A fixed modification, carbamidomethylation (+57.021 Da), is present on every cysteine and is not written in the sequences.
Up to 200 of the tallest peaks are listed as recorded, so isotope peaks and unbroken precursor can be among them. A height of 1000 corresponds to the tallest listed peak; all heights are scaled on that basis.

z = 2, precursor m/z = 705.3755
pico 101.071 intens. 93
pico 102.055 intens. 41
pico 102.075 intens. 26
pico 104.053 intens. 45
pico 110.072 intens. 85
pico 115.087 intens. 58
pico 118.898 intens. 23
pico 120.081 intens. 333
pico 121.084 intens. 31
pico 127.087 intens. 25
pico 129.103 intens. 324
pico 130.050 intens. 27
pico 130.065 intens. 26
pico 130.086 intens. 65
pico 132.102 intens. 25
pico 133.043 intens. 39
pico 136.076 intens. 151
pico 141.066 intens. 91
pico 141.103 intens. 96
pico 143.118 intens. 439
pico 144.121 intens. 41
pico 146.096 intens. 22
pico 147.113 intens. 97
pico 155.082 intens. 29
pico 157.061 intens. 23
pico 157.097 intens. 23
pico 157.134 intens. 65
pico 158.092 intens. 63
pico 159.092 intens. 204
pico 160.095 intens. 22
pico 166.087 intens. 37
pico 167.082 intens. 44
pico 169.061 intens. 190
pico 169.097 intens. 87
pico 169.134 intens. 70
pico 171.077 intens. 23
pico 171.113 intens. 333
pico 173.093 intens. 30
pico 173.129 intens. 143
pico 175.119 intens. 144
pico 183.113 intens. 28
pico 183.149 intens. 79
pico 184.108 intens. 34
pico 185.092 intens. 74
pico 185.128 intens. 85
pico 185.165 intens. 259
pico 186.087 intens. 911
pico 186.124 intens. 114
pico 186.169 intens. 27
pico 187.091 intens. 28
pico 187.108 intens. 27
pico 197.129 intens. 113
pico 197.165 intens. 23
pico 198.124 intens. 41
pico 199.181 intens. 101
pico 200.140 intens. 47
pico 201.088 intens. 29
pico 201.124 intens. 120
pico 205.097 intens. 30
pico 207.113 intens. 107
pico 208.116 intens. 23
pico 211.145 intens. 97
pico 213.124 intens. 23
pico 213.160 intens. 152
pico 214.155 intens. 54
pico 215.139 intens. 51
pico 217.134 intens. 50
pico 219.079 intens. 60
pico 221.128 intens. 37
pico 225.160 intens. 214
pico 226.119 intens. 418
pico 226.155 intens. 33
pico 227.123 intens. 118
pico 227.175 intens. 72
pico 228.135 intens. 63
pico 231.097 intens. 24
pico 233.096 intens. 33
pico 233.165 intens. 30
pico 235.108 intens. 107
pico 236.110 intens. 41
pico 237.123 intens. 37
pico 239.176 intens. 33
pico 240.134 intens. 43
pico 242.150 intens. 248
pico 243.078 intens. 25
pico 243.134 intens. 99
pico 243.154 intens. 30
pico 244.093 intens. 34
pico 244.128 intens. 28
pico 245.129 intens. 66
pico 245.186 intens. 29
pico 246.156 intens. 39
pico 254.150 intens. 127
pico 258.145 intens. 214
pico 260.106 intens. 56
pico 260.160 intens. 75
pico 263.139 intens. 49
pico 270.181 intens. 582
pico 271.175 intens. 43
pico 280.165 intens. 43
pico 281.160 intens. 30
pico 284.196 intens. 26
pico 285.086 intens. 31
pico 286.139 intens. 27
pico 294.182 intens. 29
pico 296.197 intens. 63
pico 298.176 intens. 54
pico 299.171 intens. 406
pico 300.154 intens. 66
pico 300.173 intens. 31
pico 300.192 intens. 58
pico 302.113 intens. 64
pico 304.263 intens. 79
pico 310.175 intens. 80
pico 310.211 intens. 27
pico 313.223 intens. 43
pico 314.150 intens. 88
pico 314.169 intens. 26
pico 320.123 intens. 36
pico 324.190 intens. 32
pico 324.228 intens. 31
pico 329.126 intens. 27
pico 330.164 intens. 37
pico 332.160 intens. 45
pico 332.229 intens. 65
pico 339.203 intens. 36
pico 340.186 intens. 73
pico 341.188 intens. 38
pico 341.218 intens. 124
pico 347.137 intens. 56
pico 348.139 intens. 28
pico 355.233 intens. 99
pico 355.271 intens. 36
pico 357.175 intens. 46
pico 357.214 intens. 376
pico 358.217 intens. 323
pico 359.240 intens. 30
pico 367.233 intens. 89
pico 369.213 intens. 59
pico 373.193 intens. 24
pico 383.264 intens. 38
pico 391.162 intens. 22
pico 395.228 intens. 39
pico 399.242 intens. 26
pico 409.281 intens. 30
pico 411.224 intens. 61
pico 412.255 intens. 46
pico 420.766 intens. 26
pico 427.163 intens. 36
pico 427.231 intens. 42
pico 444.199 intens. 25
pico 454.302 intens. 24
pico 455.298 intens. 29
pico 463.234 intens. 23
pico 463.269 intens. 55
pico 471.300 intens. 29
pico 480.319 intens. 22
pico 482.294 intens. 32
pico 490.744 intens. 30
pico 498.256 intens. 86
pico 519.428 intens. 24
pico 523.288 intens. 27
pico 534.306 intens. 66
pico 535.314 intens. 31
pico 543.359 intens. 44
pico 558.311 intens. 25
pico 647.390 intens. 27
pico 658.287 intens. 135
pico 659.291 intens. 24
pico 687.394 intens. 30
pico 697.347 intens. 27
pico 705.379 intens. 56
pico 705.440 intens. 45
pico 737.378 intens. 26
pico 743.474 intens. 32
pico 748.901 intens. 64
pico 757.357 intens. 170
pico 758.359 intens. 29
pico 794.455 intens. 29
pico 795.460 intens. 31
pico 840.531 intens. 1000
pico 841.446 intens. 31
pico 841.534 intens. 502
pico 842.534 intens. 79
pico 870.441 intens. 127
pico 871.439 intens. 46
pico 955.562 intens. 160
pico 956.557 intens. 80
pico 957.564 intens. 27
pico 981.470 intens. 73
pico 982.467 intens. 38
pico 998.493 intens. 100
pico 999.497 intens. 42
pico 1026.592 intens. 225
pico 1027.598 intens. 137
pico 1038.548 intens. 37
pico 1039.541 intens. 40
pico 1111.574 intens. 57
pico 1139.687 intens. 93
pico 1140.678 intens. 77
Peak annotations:
147.113	y1
310.175	y2
411.224	y3
498.256	y4
658.287	y5
757.357	y6
870.441	y7
998.493	y8
1111.574	y9
186.087	b2
299.171	b3
412.255	b4
129.103	y1-H2O
130.086	y1-NH3
981.470	y8-NH3
490.744	y8-H2O^2
169.061	b2-NH3
281.160	b3-H2O
395.228	b4-NH3
523.288	b5-NH3
158.092	a2
271.175	a3
705.379	prec^2
329.126	int VCS-H2O
341.218	int NLL
347.137	int VCS
355.233	int LLQ
373.193	int LVC
454.302	int LQLV
101.071	imm Q
133.043	imm C(cam)
136.076	imm Y
187.091	b2 isotope
300.173	b3 isotope
348.139	int VCS isotope
659.291	y5 isotope
758.359	y6 isotope
871.439	y7 isotope
982.467	y8-NH3 isotope
999.497	y8 isotope
Likeliest peptide: ANLLQLVCSTYK
Match confidence: 0.99
Mods: only the fixed ones | Molecular formula: C62H104N16O19S | Precursor mass error: -1.4 ppm | Intensity explained: 24% | Measured neutral mass: 1408.736 Da | Cleavage: one end was not made by the enzyme | Order not fixed by the main ion series: A1-N2

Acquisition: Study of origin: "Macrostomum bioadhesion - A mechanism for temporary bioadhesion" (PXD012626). The biological material was derived from Macrostomum lignano. Recorded for this sample: strain: DV1. Digest: trypsin. MS2 spectra: HCD, acquired on Q Exactive.